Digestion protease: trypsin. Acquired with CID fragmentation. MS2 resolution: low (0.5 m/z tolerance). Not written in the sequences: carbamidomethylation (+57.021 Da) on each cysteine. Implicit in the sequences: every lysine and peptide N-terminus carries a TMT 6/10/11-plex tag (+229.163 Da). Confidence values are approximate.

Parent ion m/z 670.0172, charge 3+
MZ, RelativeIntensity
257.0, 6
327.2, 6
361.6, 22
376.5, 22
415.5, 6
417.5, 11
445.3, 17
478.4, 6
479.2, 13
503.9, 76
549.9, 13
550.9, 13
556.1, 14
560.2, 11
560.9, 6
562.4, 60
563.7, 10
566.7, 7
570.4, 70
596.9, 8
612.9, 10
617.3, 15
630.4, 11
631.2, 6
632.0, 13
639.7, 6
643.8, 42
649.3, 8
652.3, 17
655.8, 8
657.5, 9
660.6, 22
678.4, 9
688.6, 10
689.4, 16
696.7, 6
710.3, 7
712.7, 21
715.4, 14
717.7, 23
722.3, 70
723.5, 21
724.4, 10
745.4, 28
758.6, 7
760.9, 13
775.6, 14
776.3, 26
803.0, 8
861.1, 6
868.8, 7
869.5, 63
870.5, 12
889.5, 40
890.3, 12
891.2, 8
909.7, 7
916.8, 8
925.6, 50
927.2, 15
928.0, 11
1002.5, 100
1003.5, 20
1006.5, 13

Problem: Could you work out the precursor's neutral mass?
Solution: Subtract 1.00728 from the m/z and multiply the result by 3: 2007.030 Da.

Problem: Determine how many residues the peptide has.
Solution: The peptide has 12 residues.

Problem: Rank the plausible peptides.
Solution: QTDDSLIHFCWK
Chance of being right: 99%

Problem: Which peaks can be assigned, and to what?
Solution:
1002.5  b7
503.9  y5^2
570.4  b8^2
722.3  y3
869.5  y4
562.4  y2
643.8  b9^2
889.5  b6
776.3  b5
660.6  y8^2
1003.5  b7 13C
445.3  b6^2
689.4  b4
617.3  y7^2
775.6  y10^2
1006.5  y5
479.2  y9^3
870.5  y4 13C
560.2  y6^2

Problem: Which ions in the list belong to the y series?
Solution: y2, y3, y4, y5, y6, y7, y8, y9 and y10.

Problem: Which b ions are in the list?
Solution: b4, b5, b6, b7, b8 and b9.